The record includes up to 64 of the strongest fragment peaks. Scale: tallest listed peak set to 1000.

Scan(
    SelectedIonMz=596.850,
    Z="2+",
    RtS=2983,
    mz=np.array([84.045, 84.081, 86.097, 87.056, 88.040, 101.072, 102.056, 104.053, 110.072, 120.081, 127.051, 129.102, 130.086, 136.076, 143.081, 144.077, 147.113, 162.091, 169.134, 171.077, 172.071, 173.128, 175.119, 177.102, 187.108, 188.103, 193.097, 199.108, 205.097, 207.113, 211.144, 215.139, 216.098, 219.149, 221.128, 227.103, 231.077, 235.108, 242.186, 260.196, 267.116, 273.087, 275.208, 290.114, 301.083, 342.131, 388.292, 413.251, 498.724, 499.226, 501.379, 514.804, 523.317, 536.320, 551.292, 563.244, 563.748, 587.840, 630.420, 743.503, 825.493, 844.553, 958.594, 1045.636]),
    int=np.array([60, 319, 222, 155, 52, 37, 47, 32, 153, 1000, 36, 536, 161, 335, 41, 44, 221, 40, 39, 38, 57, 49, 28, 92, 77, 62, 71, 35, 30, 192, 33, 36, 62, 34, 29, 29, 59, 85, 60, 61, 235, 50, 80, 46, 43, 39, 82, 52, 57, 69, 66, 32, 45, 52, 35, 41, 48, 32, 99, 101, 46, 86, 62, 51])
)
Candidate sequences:
  FSNTLELKLK (very strong, 99%)
PTMs: none
Elemental formula: C55H93N13O16
Backbone bonds with an ion: 9 of 9
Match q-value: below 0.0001
Organism: Mus musculus
Measured neutral mass: 1191.685 Da
Stretches of unproven order: none
What each peak is: 84.05 = immonium E-H2O; 84.08 = immonium K-NH3; 86.10 = immonium L/I; 87.06 = immonium N; 102.06 = immonium E; 120.08 = immonium F; 129.10 = y(1)-H2O+; 130.09 = y(1)-NH3+; 147.11 = y(1)+; 188.10 = internal NT-CO; 207.11 = a(2)+; 215.14 = internal TL; 216.10 = internal NT; 235.11 = b(2)+; 242.19 = y(2)-H2O+; 260.20 = y(2)+; 388.29 = y(3)+; 501.38 = y(4)+; 514.80 = y(9)-NH3++; 523.32 = y(9)++; 587.84 = precursor-H2O++; 630.42 = y(5)+; 743.50 = y(6)+; 844.55 = y(7)+; 958.59 = y(8)+; 1045.64 = y(9)+

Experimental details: Sample from Mus musculus. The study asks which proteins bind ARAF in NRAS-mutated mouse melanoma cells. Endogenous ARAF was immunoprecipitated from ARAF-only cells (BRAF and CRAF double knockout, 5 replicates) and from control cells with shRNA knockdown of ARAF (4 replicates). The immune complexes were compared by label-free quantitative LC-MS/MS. Sample conditions: strain: NRAS-mutated mouse melanoma cells; material: cultured melanoma cells; medium: HAM F-12 with 10% fetal bovine serum; extract: anti-ARAF immunoprecipitation, on-bead tryptic digest. The sample was digested using trypsin. Setup: Q Exactive HF-X, HCD.